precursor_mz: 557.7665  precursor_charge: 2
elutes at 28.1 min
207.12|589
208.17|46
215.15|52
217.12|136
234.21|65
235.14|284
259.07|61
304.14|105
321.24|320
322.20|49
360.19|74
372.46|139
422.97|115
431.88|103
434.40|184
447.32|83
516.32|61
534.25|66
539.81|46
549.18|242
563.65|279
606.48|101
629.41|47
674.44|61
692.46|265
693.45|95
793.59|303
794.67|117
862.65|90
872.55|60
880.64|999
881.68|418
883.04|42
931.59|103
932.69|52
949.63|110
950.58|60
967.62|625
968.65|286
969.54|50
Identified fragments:
- 880.64: y8
- 967.62: y9
- 207.12: a2
- 881.68: y8 M+1
- 321.24: y3
- 793.59: y7
- 235.14: b2
- 563.65: y5
- 692.46: y6
- 549.18: precursor-18^2+
- 434.40: y4
- 217.12: b2-18
- 949.63: y9-18
- 304.14: b3-18 or y3-17
- 431.88: y8-18^2+
- 693.45: y6 M+1
- 862.65: y8-18
- 534.25: b5-18
- 234.21: y2
- 674.44: y6-18
Peptide: FSSTEEISSK - 99%
Monoisotopic mass: 1113.5190 Da
Error: -0.5 ppm
Bond coverage: 8 of 9
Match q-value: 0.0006
Specificity: one end was not made by the enzyme
Order not fixed by the main ion series: S9-K10

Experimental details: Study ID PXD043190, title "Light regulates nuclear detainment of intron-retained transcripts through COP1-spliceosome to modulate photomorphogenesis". Species of origin: Arabidopsis thaliana. The sample: genotype: DCS4 overexpression (Flag tag); treatment: immunoprecipitation bait DCS4 (Flag tag). Proteins were digested with trypsin. Instrument: Orbitrap Fusion; fragmentation: HCD. Expect fragment mass errors of up to 0.5 m/z.